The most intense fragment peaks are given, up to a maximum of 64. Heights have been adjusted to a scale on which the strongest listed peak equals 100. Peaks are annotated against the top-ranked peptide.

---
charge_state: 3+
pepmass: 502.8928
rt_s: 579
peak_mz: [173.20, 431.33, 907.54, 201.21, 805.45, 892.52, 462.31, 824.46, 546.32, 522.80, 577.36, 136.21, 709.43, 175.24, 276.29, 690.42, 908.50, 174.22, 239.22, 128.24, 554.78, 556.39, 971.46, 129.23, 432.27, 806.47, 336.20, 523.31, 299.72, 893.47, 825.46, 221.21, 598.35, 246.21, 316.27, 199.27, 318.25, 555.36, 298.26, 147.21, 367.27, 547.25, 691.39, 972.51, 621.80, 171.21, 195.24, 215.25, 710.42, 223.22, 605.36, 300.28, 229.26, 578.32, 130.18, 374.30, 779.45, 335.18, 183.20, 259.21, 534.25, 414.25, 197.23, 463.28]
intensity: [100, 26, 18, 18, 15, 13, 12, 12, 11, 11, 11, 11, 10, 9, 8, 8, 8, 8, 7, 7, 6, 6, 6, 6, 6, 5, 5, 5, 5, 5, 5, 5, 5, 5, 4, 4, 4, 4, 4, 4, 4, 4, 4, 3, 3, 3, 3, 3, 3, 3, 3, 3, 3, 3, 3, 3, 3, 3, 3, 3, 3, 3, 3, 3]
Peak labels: y1 +R 175.24 | y2 +A 246.21 | y3 +Q 374.30 | y4 +G 431.33 | y5 +D 546.32 | y6 +Y 709.43 | y7 +D 824.46 | y8 +M[Oxidation] 971.46 | y9++ +H 554.78 | y10++ +T 605.36 | b2 +SI 201.21 | b3 +P 298.26 | y2-NH3 229.26 | y4-NH3 414.25 | b2-H2O 183.20 | a2 173.20 | imm. Y 136.21 | y4 iso1 432.27 | y5 iso1 547.25 | y7 iso1 825.46 | y8 iso1 972.51
Call: SIPTHM[Oxidation]DYDGQAR
Confidence in the match: 0.99
Alternatives: none in contention
PTMs: oxidation on M6
Elemental formula: C62H95N19O23S
Error: -0.2 ppm
Bonds covered: 11 of 12
Source protein: Signal peptidase complex subunit 1 (102656491, A0A7M7H5I3)
Residues: 10-22
Residues whose order the peaks leave open: S1-I2

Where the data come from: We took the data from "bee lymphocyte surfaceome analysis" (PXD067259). Sample from Apis mellifera. Conditions of this sample: material: hemocytes; extract: cell-surface tryptic shaving peptides. The proteins had been digested by trypsin. Acquisition details: instrument Orbitrap Exploris 240, fragmentation HCD. Fragments were measured at unit resolution, so match them within 0.5 m/z.